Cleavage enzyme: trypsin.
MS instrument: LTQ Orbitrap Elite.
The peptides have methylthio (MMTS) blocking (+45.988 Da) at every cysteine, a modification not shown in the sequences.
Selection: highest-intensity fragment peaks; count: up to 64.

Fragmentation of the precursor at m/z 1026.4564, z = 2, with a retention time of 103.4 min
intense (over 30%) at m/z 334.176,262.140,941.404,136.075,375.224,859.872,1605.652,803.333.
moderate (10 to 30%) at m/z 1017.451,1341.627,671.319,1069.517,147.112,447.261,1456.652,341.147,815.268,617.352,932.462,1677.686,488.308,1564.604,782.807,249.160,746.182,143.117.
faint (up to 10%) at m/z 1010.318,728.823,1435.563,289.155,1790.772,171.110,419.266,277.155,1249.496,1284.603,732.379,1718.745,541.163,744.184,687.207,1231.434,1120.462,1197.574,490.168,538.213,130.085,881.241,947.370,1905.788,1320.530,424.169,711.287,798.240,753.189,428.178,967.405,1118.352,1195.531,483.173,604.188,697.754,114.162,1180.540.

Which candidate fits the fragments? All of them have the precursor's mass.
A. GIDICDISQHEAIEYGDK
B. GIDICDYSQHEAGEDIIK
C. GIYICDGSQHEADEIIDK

C - GIYICDGSQHEADEIIDK.

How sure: near certain, 99%
Peak identities: [(130.085, "y1-NH3"), (136.075, "imm(Y)"), (143.117, "a2"), (147.112, "y1"), (171.110, "b2"), (249.160, "internal-IY-CO"), (262.140, "y2"), (277.155, "internal-IY"), (334.176, "b3"), (375.224, "y3"), (419.266, "a4"), (447.261, "b4"), (488.308, "y4"), (617.352, "y5"), (671.319, "y12++"), (711.287, "b6"), (728.823, "y13++"), (732.379, "y6"), (782.807, "b14++"), (803.333, "y14++"), (859.872, "y15++"), (932.462, "y8"), (941.404, "y16++"), (1017.451, "precursor-H2O++"), (1069.517, "y9"), (1120.462, "b10"), (1180.540, "y10-NH3"), (1197.574, "y10"), (1249.496, "b11"), (1284.603, "y11"), (1320.530, "b12"), (1341.627, "y12"), (1435.563, "b13"), (1456.652, "y13"), (1564.604, "b14"), (1605.652, "y14"), (1677.686, "b15"), (1718.745, "y15"), (1790.772, "b16"), (1905.788, "b17")]